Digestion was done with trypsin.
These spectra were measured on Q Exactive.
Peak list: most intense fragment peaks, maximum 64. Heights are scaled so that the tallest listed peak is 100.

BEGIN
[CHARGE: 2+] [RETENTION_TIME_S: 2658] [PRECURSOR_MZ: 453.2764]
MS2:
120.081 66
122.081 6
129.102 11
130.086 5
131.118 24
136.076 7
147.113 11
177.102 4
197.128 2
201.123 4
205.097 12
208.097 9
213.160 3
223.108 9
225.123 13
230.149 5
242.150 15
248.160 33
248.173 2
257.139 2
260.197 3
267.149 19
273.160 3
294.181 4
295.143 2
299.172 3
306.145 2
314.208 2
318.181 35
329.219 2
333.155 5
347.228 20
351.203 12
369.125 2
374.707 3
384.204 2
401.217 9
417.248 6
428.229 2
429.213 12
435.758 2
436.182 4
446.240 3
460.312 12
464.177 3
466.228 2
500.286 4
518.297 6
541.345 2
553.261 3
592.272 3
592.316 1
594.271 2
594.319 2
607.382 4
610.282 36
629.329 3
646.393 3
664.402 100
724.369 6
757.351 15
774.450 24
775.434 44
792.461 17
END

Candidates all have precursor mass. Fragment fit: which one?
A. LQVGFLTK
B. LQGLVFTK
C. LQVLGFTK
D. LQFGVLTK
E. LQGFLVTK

Best fit: E
Count the b and y ions that match: 5 for A, 7 for B, 5 for C, 7 for D and 10 for E.

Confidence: 99%
Labelled peaks:
immonium F 120.081
y1-18 129.102
y1-17 130.086
y1 147.113
int(GF-28) 177.102
int(VT) 201.123
int(GF) 205.097
int(LV) 213.160
b2-17 225.123
y2-18 230.149
b2 242.150
y2 248.160
b3 299.172
int(LVT) 314.208
int(GFL) 318.181
y3-18 329.219
int(QGF) 333.155
y3 347.228
int(GFLV) 417.248
b4-18 428.229
b4-17 429.213
b4 446.240
y4 460.312
y5 607.382
y6-18 646.393
y6 664.402
y7-18 774.450
y7-17 775.434
y7 792.461
Probable co-eluting peptide: FFGSDGFK (2+, m/z 452.71): y2 294.181, b2 295.143, y3 351.203, y4 466.228, y5 553.261, y6 610.282, y7 757.351